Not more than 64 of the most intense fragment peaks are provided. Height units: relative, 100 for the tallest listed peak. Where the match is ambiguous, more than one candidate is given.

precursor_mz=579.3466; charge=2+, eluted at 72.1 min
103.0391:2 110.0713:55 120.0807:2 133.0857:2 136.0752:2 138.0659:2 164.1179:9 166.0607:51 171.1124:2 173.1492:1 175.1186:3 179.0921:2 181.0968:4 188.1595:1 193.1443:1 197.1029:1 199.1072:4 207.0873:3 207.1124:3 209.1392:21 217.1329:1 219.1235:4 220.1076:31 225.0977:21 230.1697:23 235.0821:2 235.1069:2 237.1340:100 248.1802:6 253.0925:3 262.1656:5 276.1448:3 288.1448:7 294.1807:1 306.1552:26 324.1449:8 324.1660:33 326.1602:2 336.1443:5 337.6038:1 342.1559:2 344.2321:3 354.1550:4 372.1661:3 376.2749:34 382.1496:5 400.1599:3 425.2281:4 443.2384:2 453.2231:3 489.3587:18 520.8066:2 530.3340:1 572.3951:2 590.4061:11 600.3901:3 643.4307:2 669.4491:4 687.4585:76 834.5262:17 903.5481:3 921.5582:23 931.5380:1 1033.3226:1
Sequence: VHSFPTLK[+229.1629] - 99%
PTMs: a TMT 6/10/11-plex tag on K8
Molecular formula: C52[13C]4H89N12[15N]O13
Intensity explained: 74%
Bonds covered: 6 of 7
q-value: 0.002
Source protein: Protein disulfide-isomerase (P4hb, P09103)
Location: 439-446
Taxon: Mus musculus
Precursor neutral mass: 1156.679 Da
Order not shown by the fragments: V1-H2
Assignments: {"immonium H": 110.0713, "immonium F": 120.0807, "int(PT-CO)": 171.1124, "int(PT-H2O)": 181.0968, "int(HS-CO)": 197.1029, "int(PT)": 199.1072, "int(HS-H2O)": 207.0873, "int(SF-CO)": 207.1124, "a2": 209.1392, "b2-H2O": 219.1235, "int(HS)": 225.0977, "intact tag": 230.1697, "int(SF)": 235.1069, "b2": 237.1340, "b3-H2O": 306.1552, "b3": 324.1660, "y4²⁺": 344.2321, "int(HSF-H2O)": 354.1550, "int(HSF)": 372.1661, "y1": 376.2749, "b4-H2O": 453.2231, "y2": 489.3587, "y7-H2O²⁺": 520.8066, "y3-H2O": 572.3951, "y3": 590.4061, "y4-H2O": 669.4491, "y4": 687.4585, "y5": 834.5262, "y6-H2O": 903.5481, "y6": 921.5582}

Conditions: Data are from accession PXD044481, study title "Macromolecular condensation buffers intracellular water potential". The sample was prepared from Mus musculus. Conditions of this sample: material: primary lung fibroblasts; tmt channels: control, hypoosmotic, hyperosmotic, low temperature, high temperature (duplicates) mixed in one run. Enzymatic digestion was performed using trypsin. Spectra from Q Exactive, fragmentation method HCD.